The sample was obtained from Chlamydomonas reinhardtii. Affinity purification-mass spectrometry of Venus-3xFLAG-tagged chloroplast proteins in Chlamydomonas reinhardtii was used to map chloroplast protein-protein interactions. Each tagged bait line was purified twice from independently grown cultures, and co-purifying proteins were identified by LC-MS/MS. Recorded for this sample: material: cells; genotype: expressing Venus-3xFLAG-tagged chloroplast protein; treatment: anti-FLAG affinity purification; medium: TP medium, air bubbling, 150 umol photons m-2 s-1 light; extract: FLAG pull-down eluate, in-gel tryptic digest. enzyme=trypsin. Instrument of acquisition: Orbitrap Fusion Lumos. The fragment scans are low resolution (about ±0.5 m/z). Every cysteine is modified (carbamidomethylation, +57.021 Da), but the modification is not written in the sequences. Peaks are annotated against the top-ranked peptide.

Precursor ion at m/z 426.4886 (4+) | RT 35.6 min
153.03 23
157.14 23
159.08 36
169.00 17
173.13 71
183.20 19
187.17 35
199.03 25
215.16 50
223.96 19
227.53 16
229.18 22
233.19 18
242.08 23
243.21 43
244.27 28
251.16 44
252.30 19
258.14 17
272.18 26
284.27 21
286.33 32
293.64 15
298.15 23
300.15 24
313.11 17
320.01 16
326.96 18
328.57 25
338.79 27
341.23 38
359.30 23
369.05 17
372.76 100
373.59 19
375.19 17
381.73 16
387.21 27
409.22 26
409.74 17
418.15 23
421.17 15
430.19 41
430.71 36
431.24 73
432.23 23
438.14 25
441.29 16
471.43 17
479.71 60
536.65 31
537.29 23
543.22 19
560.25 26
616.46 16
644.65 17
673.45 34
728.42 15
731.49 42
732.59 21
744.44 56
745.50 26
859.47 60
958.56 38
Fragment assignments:
m/z 159.08: b2
m/z 242.08: b3-H2O
m/z 359.30: b4
m/z 372.76: y6^2
m/z 387.21: y10^3
m/z 430.19: b5
m/z 431.24: y3
m/z 432.23: y3 iso1
m/z 479.71: y8^2
m/z 536.65: y9^2
m/z 560.25: y4
m/z 673.45: y5
m/z 744.44: y6
m/z 745.50: y6 iso1
m/z 859.47: y7
m/z 958.56: y8
Candidate peptides:
* ASTVADSIVDALEKRK | secure
Elemental formula: C72H127N21O26
Calculated mass: 1701.9261 Da
Precursor error: -0.5 ppm
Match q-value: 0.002
Source protein: Small ribosomal subunit protein uS3c (rps3, Q08365)
Position in protein: 612-627
Species: Chlamydomonas reinhardtii
Precursor neutral mass: 1701.925 Da
Residues whose order the peaks leave open: A1-S2, T3-V4, K14-K16